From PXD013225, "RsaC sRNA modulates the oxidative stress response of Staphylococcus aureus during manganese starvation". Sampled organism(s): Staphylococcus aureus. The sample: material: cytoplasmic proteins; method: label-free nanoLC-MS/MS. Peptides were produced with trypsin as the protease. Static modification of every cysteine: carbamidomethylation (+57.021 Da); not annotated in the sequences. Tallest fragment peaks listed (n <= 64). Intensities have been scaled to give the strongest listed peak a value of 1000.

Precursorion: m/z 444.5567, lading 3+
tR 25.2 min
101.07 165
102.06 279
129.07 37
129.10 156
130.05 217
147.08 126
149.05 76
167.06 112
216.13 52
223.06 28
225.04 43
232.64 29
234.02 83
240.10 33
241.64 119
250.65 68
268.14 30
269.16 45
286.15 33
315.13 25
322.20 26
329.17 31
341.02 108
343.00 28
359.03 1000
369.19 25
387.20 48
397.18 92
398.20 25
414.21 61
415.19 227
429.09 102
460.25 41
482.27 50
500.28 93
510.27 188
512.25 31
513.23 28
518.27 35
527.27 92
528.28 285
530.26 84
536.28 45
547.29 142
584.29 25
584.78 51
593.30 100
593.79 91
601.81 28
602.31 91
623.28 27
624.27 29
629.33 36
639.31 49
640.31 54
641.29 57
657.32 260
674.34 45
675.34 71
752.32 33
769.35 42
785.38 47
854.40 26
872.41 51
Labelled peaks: 528.28 b4; 102.06 a1; 657.32 b5; 415.19 b3; 130.05 y1-NH3; 510.27 b4-H2O; 101.07 imm. Q; 547.29 y5; 147.08 y1; 593.30 b10++; 500.28 a4; 527.27 b9-H2O++; 397.18 b3-H2O; 530.26 y5-NH3; 675.34 y6; 216.13 int(SK); 872.41 b7; 584.78 b10-NH3++; 639.31 b5-H2O; 387.20 a3; 785.38 b6; 536.28 b9++; 460.25 y4; 129.07 y1-H2O; 629.33 a5; 286.15 b2; 329.17 b5++; 268.14 b2-H2O; 601.81 y10++; 854.40 b7-H2O; 584.29 b10-H2O++; 315.13 y3-NH3
What it could be:
1. EREIEQSKANQ [0.99]
Theoretical neutral mass: 1330.6477 Da; Precursor error: +0.4 ppm; Explained intensity: 53%; Bonds covered: 9 of 10; From protein: Large ribosomal subunit protein uL29 (rpmC, P66172)